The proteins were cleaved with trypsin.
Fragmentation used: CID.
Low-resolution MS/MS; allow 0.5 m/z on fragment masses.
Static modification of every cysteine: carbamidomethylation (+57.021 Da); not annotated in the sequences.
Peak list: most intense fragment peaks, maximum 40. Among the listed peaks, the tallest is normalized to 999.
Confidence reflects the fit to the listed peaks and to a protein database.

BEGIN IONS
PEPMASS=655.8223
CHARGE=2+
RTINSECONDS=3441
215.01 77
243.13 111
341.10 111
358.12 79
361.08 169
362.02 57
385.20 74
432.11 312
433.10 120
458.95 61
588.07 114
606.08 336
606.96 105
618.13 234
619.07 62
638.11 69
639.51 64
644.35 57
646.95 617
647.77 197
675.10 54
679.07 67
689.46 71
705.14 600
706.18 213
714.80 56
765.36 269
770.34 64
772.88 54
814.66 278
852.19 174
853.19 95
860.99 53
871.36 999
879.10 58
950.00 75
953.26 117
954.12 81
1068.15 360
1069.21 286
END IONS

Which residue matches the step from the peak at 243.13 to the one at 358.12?
Subtraction gives 114.99, which matches the residue mass of aspartate (D) (115.03).

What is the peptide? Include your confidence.
1. IEDTFSWASVR	very high, 99%

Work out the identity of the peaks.
361.08 y_3 | 432.11 y_4 | 618.13 y_5 | 705.14 y_6 | 852.19 y_7 | 953.26 y_8 | 1068.15 y_9 | 243.13 b_2 | 358.12 b_3 | 458.95 b_4 | 606.08 b_5 | 879.10 b_7 | 588.07 b_5-H2O | 675.10 b_6-H2O | 215.01 a_2 | 646.95 precursor-H2O++ | 362.02 y_3 iso1 | 433.10 y_4 iso1 | 606.96 b_5 iso1 | 619.07 y_5 iso1 | 706.18 y_6 iso1 | 853.19 y_7 iso1 | 954.12 y_8 iso1 | 1069.21 y_9 iso1

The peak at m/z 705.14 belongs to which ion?
What appears at m/z 705.14 is y_6, namely the last 6 residues (SWASVR), charge 1+.

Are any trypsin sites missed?
Zero.

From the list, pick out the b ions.
b2, b3, b4, b5 and b7.

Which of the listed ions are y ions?
y3, y4, y5, y6, y7, y8 and y9.